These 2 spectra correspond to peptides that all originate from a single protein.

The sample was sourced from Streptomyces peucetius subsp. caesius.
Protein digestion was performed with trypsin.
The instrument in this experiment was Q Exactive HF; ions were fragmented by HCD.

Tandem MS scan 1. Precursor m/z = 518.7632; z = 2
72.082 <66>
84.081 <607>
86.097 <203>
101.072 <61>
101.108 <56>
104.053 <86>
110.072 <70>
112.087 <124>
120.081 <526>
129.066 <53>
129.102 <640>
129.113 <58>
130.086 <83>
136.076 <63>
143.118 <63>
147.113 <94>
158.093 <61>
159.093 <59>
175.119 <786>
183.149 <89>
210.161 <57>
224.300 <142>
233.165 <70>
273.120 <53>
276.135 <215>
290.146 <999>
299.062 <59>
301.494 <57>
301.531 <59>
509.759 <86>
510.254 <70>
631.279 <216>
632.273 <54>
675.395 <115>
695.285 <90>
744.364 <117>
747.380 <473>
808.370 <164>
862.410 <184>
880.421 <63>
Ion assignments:
| m/z | ion |
|---|---|
| 175.119 | y1 |
| 290.146 | y2 |
| 129.066 | b2 |
| 276.135 | b3 |
| 747.380 | b7 |
| 862.410 | b8 |
| 158.093 | y1-NH3 |
| 273.120 | y2-NH3 |
| 631.279 | y5-NH3 |
| 744.364 | y6-NH3 |
| 101.072 | a2 |
| 509.759 | parent-H2O++ |
| 510.254 | parent-NH3++ |
| 86.097 | Imm-L/I |
| 112.087 | Imm-R-NH3 |
| 120.081 | Imm-F |
| 129.113 | Imm-R |
Peptide matches:
- AGFLSRDDR (95%)

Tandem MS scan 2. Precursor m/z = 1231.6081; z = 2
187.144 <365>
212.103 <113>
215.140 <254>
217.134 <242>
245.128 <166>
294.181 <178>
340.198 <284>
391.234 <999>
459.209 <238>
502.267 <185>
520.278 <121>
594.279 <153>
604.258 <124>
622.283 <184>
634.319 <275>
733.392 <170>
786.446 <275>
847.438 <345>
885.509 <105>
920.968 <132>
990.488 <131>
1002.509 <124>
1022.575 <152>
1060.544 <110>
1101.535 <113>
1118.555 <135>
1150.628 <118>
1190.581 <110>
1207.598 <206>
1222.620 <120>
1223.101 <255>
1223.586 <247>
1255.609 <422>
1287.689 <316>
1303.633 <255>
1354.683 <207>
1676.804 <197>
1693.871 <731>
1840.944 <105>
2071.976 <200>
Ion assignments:
| m/z | ion |
|---|---|
| 294.181 | y2 |
| 391.234 | y3 |
| 520.278 | y4 |
| 634.319 | y5 |
| 733.392 | y6 |
| 990.488 | y8 |
| 1118.555 | y9 |
| 1255.609 | y10 |
| 1354.683 | y11 |
| 1693.871 | y14 |
| 847.438 | y14++ |
| 1840.944 | y15 |
| 920.968 | y15++ |
| 1002.509 | y16++ |
| 215.140 | b2 |
| 459.209 | b4 |
| 622.283 | b5 |
| 1207.598 | b10 |
| 2071.976 | b17 |
| 502.267 | y4-H2O |
| 1101.535 | y9-NH3 |
| 604.258 | b5-H2O |
| 1190.581 | b10-NH3 |
| 187.144 | a2 |
| 594.279 | a5 |
| 1222.620 | parent-H2O++ |
| 1223.101 | parent-NH3++ |
| 212.103 | internal PN |
| 217.134 | internal FP-CO |
| 245.128 | internal FP |
| 340.198 | internal PNK |
Peptide matches:
- TLEDYFPNKVHQQEVNEPFK (99%)

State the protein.
Small ribosomal subunit protein uS9 (rpsI, A0ABY6IA84).

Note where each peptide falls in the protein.
TLEDYFPNKVHQQEVNEPFK (73-92), AGFLSRDDR (141-149).

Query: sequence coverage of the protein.
17% of the protein: 29 of 170 residues.